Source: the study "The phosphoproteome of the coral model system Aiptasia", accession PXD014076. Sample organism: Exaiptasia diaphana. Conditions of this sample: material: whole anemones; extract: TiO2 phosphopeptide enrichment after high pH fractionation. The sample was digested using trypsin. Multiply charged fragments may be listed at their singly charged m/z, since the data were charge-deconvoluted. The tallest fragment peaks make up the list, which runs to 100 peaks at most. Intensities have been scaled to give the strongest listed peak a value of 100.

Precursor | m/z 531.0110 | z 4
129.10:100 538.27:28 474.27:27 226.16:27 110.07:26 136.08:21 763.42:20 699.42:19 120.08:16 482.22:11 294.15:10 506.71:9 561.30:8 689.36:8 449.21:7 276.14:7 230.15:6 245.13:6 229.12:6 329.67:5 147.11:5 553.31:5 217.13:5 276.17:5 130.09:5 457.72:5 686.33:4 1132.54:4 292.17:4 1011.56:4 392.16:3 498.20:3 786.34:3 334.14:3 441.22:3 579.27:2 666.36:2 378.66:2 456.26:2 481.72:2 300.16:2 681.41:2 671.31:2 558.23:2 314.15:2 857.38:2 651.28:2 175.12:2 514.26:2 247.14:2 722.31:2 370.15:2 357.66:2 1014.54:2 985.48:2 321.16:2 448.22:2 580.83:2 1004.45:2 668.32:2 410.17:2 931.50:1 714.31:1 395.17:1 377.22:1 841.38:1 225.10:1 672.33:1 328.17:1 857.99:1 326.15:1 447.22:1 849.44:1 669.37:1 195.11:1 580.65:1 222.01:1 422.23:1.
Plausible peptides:
1. KYS(ph)TSHLDAFKPKPFM(ox)K	45%
2. KYSTS(ph)HLDAFKPKPFM(ox)K	35%
3. KYST(ph)SHLDAFKPKPFM(ox)K	20%
Protein: Uncharacterized protein (A0A913XAP5) | Residues: 870-886 | Taxon: Exaiptasia diaphana
Peak annotations for the first candidate: 147.11 (y(1)), 294.15 (y(2)), 441.22 (y(3)), 538.27 (y(4)), 666.36 (y(5)), 763.42 (y(6)), 669.37 (y(11)^2), 292.17 (b(2)), 506.71 (b(8)^2), 129.10 (y(1)-H2O), 130.09 (y(1)-NH3), 230.15 (y(2)-CH4SO), 377.22 (y(3)-CH4SO), 474.27 (y(4)-CH4SO), 699.42 (y(6)-CH4SO), 686.33 (b(6)-H3PO4), 457.72 (b(8)-H3PO4^2), 498.20 (b(8)-NH3^2), 985.48 (b(9)-H3PO4), 1132.54 (b(10)-H3PO4), 300.16 (int LDA), 326.15 (int TSH), 334.14 (int DAF), 392.16 (int PFM(ox)), 447.22 (int LDAF), 110.07 (Imm-H), 120.08 (Imm-F), 136.08 (Imm-Y)